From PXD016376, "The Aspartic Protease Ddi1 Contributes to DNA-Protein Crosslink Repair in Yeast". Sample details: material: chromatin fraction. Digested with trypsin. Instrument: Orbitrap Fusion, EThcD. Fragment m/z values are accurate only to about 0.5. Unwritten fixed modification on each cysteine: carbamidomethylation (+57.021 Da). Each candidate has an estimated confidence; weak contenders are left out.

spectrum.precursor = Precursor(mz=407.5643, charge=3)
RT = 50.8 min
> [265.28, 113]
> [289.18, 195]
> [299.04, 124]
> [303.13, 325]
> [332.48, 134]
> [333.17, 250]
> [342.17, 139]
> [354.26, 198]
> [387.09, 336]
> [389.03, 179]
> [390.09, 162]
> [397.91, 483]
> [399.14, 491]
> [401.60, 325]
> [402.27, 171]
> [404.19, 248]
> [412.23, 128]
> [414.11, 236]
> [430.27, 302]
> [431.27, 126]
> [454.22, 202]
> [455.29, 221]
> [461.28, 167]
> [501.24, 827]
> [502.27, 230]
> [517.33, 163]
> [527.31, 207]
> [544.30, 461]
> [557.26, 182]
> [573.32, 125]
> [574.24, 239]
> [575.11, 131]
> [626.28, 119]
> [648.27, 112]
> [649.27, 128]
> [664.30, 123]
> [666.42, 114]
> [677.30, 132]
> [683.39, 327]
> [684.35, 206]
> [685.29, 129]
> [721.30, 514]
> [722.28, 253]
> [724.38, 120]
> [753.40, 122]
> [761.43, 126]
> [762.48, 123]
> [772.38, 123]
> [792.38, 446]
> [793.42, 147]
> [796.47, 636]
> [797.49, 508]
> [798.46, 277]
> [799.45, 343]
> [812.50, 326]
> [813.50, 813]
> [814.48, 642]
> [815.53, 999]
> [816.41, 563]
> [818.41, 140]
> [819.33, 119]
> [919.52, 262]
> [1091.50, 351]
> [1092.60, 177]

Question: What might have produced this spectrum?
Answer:
- ERTGIFALWK | 0.99

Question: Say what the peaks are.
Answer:
- 303.13: c2
- 333.17: y2
- 387.09: b3
- 401.60: parent-H2O+++
- 404.19: c3
- 430.27: z3
- 461.28: c4
- 501.24: z4
- 517.33: y4
- 557.26: b5
- 574.24: c5
- 648.27: z5
- 664.30: y5
- 721.30: c6
- 761.43: z6
- 792.38: c7
- 818.41: z7
- 919.52: z8
- 1091.50: c9

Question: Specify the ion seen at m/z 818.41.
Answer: The signal at m/z 818.41 is annotated z7: the last 7 residues (GIFALWK), charge 1+.

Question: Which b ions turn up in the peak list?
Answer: b3 and b5.